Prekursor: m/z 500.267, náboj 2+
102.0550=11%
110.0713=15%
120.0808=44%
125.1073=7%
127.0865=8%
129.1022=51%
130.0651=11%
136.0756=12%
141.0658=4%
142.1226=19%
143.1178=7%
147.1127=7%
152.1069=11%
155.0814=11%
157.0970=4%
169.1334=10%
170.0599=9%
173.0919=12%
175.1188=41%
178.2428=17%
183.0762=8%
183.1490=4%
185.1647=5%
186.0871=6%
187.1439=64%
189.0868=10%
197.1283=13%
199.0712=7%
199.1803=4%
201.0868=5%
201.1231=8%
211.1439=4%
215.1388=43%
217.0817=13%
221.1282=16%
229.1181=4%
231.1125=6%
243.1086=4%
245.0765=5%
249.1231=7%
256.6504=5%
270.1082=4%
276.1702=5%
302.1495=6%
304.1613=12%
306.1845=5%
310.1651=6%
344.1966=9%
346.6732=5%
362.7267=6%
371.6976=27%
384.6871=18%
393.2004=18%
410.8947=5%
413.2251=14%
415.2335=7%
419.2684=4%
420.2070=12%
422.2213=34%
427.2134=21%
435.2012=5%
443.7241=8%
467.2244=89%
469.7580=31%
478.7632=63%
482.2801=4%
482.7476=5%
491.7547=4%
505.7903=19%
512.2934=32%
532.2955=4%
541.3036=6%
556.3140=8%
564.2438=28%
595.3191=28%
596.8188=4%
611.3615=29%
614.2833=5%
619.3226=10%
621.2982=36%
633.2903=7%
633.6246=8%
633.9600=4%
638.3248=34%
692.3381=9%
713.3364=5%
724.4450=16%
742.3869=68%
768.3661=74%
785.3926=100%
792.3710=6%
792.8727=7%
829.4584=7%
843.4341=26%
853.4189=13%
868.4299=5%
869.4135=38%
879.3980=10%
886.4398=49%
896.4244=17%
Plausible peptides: {"LTFK[Carbamyl]YER": "90%"}
Backbone bonds with an ion: 6 of 6; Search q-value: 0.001; Order taken from the database: none
Interpreted peaks: immonium E (102.0550); immonium F (120.0808); immonium Y (136.0756); y1 (175.1188); a2 (187.1439); b2-H2O (197.1283); b2 (215.1388); TF-CO internal (221.1282); TF-H2O internal (231.1125); TF internal (249.1231); y2 (304.1613); b3-H2O (344.1966); y5-NH3 2+ (384.6871); y5 2+ (393.2004); y6 2+ (443.7241); y3 (467.2244); p-NH3 2+ (491.7547); y4-NH3 (621.2982); y4 (638.3248); y5-NH3 (768.3661); y5 (785.3926); y6-H2O (868.4299); y6-NH3 (869.4135); y6 (886.4398)

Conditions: The sample was sourced from Homo sapiens. The sample: material: post mortem brain cortex. Digestion enzyme: trypsin. Instrument and fragmentation method: Orbitrap Fusion Lumos, HCD.